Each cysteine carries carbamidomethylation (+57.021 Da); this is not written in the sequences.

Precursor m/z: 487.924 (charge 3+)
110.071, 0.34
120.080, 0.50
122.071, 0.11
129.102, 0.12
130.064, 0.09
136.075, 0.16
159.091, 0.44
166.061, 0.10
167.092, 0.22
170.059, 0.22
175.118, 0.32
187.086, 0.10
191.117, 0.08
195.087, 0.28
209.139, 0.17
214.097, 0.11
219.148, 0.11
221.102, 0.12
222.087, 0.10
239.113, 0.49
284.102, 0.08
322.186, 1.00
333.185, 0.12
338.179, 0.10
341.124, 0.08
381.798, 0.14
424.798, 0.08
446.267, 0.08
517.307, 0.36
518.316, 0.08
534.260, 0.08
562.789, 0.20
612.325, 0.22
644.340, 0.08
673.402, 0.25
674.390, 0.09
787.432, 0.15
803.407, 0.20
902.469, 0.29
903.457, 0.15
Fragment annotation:
mz,ion
175.118,y1+ +R
322.186,y2+ +F
534.260,y4+ +PD
562.789,y9++
612.325,y10++ +V
239.113,b2+ +TH
338.179,b3+ +V
221.102,b2-H2O+
110.071,imm. H
120.080,imm. F
Hits:
1) THVFSTVRPDFR (very likely, 90%)
Modified residues: none
Monoisotopic mass: 1460.7524 Da
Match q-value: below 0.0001
Protein's organism: Nitrospira moscoviensis

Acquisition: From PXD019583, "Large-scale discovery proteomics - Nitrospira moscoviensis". The sample was prepared from Nitrospira moscoviensis. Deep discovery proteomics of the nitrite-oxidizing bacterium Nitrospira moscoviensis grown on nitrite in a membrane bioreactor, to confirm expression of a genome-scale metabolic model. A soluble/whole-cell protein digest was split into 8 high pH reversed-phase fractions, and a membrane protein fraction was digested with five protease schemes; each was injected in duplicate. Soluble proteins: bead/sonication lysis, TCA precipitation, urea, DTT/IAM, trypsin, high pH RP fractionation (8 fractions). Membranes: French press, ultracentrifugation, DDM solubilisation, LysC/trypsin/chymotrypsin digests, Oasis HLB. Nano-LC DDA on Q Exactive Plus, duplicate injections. Experimental condition: run type: fraction series; strain: M-1; genome: NZ_CP011801.1; material: cells; medium: NOB mineral salts medium with nitrite; setting: membrane bioreactor, steady state; extract: soluble protein fraction, high pH reversed-phase fractionated; fraction: high pH fraction 8. Protease for the digest: trypsin.